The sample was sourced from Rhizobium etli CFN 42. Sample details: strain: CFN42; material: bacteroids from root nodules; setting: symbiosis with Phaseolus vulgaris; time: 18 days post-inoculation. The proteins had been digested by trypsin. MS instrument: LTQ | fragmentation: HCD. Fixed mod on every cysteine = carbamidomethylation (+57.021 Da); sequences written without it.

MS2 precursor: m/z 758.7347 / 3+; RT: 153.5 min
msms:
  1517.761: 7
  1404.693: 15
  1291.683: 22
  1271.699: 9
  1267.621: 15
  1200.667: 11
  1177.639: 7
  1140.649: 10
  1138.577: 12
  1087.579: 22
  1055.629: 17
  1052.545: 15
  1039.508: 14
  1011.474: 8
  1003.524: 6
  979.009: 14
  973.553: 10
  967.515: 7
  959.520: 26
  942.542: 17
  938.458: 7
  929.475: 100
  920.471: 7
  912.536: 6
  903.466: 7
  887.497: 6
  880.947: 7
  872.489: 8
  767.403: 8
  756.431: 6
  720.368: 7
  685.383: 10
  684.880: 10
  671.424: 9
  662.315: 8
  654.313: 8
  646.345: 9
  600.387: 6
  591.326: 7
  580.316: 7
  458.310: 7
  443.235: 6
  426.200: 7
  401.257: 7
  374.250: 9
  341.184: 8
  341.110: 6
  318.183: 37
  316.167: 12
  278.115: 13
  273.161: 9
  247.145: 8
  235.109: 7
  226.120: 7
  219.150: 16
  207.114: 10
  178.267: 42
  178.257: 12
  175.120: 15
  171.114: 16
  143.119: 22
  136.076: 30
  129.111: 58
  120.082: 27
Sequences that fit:
1. AVFVPSGVLHEVTYLQETER 0.99
Chemical formula: C103H160N26O32
Monoisotopic mass: 2273.1692 Da
Source protein: Probable transcriptional regulator protein, AraC family (RHE_PE00159, Q2K0F2)
Taxon: Rhizobium etli
Measured neutral mass: 2273.182 Da
Ions assigned: 929.475 [y16^2] | 318.183 [b3] | 136.076 [immonium Y] | 120.082 [immonium F] | 143.119 [a2] | 171.114 [b2] | 219.150 [VF-CO internal] | 175.120 [y1] | 1267.621 [y10] | 1052.545 [y18^2] | 1404.693 [y11] | 979.009 [y17^2] | 1039.508 [y8] | 1138.577 [y9] | 341.184 [VPSG internal] | 247.145 [VF internal] | 662.315 [y5] | 1517.761 [y12] | 591.326 [PSGVLH internal] | 920.471 [y16-H2O^2] | 880.947 [y15^2] | 938.458 [y7]